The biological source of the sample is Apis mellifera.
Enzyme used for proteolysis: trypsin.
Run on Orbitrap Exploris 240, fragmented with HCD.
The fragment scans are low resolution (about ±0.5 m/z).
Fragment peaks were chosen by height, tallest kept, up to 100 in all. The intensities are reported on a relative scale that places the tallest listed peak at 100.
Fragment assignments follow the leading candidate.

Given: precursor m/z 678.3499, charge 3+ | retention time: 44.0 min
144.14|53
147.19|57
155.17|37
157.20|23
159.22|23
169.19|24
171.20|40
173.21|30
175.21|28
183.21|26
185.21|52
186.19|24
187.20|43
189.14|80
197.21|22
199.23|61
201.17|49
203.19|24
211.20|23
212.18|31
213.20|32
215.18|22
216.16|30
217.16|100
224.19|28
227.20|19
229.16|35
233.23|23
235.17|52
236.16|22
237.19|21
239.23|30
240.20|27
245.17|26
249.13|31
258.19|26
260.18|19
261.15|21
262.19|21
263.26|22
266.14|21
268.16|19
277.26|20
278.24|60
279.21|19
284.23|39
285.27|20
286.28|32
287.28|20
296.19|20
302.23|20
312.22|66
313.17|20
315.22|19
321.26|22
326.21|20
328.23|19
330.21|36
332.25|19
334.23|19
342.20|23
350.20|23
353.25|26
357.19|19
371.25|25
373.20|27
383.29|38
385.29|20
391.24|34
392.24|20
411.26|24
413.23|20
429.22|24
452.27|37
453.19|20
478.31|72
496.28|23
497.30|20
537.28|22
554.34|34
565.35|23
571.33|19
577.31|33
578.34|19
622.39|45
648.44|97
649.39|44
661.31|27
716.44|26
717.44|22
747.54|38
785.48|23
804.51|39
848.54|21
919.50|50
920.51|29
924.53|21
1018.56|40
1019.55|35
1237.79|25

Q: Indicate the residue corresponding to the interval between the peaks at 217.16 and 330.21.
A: Delta = 113.05; match: leucine or isoleucine (L/I) (residue mass 113.08).

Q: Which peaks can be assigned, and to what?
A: 147.19 = y1 | 278.24 = y2 | 391.24 = y3 | 478.31 = y4 | 577.31 = y5 | 648.44 = y6 | 747.54 = y7 | 848.54 = y8 | 1237.79 = y12 | 217.16 = b2 | 330.21 = b3 | 429.22 = b4 | 924.53 = b9 | 260.18 = y2-H2O | 261.15 = y2-NH3 | 312.22 = b3-H2O | 411.26 = b4-H2O | 189.14 = a2 | 302.23 = a3 | 649.39 = y6 iso1

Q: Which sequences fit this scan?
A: DTIVETHGAFNTVAVSLMK
Estimated confidence: 99%

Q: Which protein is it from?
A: fumarate hydratase (LOC724321, A0A7M7MPS0), residues 319 to 337.

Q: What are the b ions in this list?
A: b2, b3, b4 and b9.

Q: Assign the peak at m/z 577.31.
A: m/z 577.31 represents y5, namely the last 5 residues (VSLMK), charge 1+.

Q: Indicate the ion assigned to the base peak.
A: The signal at m/z 217.16 corresponds to b2, namely the first 2 residues (DT), charge 1+.